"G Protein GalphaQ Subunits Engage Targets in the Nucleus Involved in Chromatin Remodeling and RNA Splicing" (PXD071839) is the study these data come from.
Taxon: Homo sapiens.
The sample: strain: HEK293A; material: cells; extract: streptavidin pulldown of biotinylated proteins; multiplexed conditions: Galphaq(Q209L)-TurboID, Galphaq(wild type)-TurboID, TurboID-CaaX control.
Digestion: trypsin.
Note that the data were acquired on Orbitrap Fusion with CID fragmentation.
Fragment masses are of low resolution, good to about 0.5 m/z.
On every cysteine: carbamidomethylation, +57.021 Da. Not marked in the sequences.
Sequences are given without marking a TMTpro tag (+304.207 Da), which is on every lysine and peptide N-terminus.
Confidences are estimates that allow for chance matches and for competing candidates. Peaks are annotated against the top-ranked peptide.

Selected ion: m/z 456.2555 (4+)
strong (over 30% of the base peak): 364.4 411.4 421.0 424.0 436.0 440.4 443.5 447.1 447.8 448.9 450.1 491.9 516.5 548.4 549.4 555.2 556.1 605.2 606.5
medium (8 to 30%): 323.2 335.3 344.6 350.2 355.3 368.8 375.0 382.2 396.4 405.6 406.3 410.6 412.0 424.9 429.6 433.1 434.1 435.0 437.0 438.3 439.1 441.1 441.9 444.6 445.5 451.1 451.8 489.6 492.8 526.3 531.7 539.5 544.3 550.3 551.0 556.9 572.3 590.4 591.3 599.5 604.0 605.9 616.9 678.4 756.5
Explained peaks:
y3+: 450.1
y11++: 616.9
b1+: 406.3
b3+: 590.4
Match: TALLSHMAGSVQFR - 50%; or DEEPGDLGRPK selected as M+1 - 5%
The evidence is split between these peptides.
Observed mass: 1820.993 Da